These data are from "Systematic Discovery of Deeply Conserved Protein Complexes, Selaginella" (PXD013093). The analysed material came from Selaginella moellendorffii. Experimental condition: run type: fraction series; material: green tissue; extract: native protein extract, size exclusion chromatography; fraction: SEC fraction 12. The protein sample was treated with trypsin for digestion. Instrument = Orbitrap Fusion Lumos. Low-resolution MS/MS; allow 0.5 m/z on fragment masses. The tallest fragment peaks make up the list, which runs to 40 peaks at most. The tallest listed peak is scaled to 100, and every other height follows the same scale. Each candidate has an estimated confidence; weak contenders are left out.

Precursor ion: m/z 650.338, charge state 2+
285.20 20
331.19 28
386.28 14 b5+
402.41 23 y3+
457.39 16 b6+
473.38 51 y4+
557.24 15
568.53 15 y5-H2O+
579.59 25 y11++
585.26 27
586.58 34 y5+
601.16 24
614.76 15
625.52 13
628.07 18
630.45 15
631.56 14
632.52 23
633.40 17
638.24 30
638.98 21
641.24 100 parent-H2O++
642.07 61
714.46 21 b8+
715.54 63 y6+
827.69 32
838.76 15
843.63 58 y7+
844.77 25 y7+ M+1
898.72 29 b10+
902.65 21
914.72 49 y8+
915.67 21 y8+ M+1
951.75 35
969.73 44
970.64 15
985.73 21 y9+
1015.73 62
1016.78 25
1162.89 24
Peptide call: AAGDAAQELANLR
Estimated confidence: firm
Alternatives: n/a
Modified residues: none | Chemical formula: C53H90N18O20 | Intensity explained: 48% | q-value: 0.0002 | Measured neutral mass: 1298.661 Da | Stretches of unproven order: G3-D4, N11-R13